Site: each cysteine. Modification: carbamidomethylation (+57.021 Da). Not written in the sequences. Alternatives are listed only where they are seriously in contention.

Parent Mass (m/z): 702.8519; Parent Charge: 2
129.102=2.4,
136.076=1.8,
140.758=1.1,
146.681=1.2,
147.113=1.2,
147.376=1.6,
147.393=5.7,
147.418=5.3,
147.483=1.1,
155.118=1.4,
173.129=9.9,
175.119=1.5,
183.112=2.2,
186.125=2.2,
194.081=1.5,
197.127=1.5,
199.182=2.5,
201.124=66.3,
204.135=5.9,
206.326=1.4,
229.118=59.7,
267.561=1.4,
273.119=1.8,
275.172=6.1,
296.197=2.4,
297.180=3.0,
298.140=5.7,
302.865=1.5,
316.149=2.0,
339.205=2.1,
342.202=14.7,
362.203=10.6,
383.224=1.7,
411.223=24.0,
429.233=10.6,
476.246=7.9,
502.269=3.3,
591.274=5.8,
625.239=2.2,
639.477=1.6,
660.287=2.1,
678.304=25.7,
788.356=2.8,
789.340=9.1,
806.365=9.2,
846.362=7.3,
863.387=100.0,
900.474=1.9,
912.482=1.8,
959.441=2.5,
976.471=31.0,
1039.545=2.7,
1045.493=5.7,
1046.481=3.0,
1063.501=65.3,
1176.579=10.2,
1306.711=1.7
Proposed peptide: DLLSLGQSDNSAGK, almost certain
Formula: C57H97N17O24; Explained intensity: 87%; Cleavages seen: 12 of 13; Observed mass: 1403.689 Da; Order taken from the database: D1-L2
Matched peaks: y1-H2O = 129.102, y1 = 147.113, y2-H2O = 186.125, a2 = 201.124, y2 = 204.135, b2 = 229.118, int(GQS) = 273.119, y3 = 275.172, b3 = 342.202, y4 = 362.203, b4-H2O = 411.223, b4 = 429.233, y5 = 476.246, y6 = 591.274, y7 = 678.304, y8-H2O = 788.356, y8-NH3 = 789.340, y8 = 806.365, y9-NH3 = 846.362, y9 = 863.387, y10-NH3 = 959.441, y10 = 976.471, y11-H2O = 1045.493, y11-NH3 = 1046.481, y11 = 1063.501, y12 = 1176.579

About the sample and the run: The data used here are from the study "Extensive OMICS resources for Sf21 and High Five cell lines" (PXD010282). The study covers Spodoptera frugiperda and Trichoplusia ni. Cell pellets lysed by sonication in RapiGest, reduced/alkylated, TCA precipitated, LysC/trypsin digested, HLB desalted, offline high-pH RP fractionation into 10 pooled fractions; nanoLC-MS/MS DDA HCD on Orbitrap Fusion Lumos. Experimental condition: strain: High Five; material: cells; extract: tryptic peptides, high pH reversed-phase prefractionated; method: MaxQuant Andromeda peak list, HCD FTMS. The digesting enzyme was trypsin. Fragment peaks have been charge-reduced to 1+ wherever their charge could be determined.